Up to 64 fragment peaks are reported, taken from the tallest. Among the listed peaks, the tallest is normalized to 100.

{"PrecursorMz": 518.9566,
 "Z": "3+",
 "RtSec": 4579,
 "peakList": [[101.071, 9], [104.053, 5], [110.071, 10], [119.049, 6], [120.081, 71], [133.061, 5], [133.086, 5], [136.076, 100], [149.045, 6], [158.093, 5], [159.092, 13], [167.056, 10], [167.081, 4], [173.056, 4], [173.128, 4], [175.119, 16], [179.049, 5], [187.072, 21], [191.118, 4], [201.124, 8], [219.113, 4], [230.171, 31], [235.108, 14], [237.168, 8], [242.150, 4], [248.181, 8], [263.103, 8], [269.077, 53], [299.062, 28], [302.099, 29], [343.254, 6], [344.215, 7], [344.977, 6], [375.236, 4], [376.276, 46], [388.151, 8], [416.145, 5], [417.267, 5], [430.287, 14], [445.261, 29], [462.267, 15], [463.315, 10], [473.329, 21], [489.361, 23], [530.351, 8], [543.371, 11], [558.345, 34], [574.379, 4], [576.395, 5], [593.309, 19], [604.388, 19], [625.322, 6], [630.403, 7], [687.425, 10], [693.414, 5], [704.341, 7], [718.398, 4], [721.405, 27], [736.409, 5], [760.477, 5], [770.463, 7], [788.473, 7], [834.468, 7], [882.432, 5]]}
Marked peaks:
* 175.119 = y1
* 375.236 = y3
* 462.267 = y4
* 593.309 = y5
* 344.215 = b1
* 445.261 = b2
* 558.345 = b3
* 721.405 = b4
* 158.093 = y1-17
* 704.341 = y6-17
* 417.267 = a2
* 530.351 = a3
* 693.414 = a4
* 101.071 = Q immonium
* 104.053 = M immonium
* 136.076 = Y immonium
* 230.171 = cleaved tag
Hits:
- [+229.1629]-NTLYLQMSSLR [0.99]
Modified residues: a TMT 6/10/11-plex tag on the N-terminus
Formula: C65[13C]4H116N17[15N]O20S
Backbone bonds with an ion: 8 of 10
Protein: Ig-like domain-containing protein (A0A8I3PLH8)
Protein's organism: Canis lupus
Precursor neutral mass: 1553.848 Da
Residues whose order the peaks leave open: L5-Q6, S9-L10
Further peaks fit a co-eluting peptide: [+229.1629]-LSISGTYDLK[+229.1629], 3+, precursor 518.98. Ions: y1 376.276, b2 430.287, y2 489.361, b3 543.371, y3 604.388, b4 630.403, b5 687.425, b6 788.473

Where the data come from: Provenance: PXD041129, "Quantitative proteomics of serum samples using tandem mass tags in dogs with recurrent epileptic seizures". In terms of species, the sample is from Canis lupus. Serum proteomes of dogs were compared across four groups: healthy controls, idiopathic epilepsy with antiepileptic medication, idiopathic epilepsy without medication, and structural epilepsy. Samples were labeled with TMT six-plex and pooled with an internal standard. The protease here was trypsin. The instrument in this experiment was Q Exactive.